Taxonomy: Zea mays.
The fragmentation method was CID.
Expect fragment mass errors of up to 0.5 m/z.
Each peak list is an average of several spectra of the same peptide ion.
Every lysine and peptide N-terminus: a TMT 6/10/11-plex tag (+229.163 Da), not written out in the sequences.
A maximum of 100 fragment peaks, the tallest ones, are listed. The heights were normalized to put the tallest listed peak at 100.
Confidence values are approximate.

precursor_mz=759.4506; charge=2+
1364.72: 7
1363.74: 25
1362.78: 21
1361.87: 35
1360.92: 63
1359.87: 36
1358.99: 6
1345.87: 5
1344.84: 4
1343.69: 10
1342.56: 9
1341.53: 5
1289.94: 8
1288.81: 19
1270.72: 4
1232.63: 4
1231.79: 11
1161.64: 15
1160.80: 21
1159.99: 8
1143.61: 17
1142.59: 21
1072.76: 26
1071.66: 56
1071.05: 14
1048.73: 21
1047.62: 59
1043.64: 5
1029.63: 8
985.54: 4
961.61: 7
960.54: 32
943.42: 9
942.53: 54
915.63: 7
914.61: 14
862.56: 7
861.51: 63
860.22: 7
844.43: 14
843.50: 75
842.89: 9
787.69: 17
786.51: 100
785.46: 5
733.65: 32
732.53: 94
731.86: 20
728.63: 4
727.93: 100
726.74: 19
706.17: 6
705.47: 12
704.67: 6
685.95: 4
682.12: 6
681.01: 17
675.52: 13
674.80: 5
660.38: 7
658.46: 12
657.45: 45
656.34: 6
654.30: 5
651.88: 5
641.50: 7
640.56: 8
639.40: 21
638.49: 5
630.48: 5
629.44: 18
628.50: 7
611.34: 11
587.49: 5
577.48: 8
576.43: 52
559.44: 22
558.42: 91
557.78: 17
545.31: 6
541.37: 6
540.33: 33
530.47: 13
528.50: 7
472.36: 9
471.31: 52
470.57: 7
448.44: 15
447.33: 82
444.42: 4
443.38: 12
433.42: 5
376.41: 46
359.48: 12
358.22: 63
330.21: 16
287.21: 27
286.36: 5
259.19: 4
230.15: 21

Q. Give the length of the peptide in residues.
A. Residue count: 11.

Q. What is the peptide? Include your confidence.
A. GALSVEGVEAK
Match confidence: very high

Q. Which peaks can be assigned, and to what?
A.
259.19  a(1)+
287.21  b(1)+
330.21  a(2)+
358.22  b(2)+
376.41  y(1)+
443.38  a(3)+
447.33  y(2)+
448.44  y(2)+ M+1
471.31  b(3)+
472.36  b(3)+ M+1
530.47  a(4)+
540.33  b(4)-H2O+
558.42  b(4)+
559.44  b(4)+ M+1
576.43  y(3)+
577.48  y(3)+ M+1
629.44  a(5)+
639.40  b(5)-H2O+
640.56  b(5)-H2O+ M+1
657.45  b(5)+
675.52  y(4)+
732.53  y(5)+
733.65  y(5)+ M+1
786.51  b(6)+
787.69  b(6)+ M+1
843.50  b(7)+
844.43  b(7)+ M+1
861.51  y(6)+
862.56  y(6)+ M+1
914.61  a(8)+
942.53  b(8)+
943.42  b(8)+ M+1
960.54  y(7)+
961.61  y(7)+ M+1
1029.63  y(8)-H2O+
1043.64  a(9)+
1047.62  y(8)+
1048.73  y(8)+ M+1
1071.66  b(9)+
1072.76  b(9)+ M+1
1142.59  b(10)+
1143.61  b(10)+ M+1
1160.80  y(9)+
1161.64  y(9)+ M+1
1231.79  y(10)+
1232.63  y(10)+ M+1

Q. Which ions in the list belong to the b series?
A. b1, b2, b3, b4, b5, b6, b7, b8, b9 and b10.

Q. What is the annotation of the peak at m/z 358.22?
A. The peak at m/z 358.22 comes from b(2)+, that is, the first 2 residues (GA), charge 1+.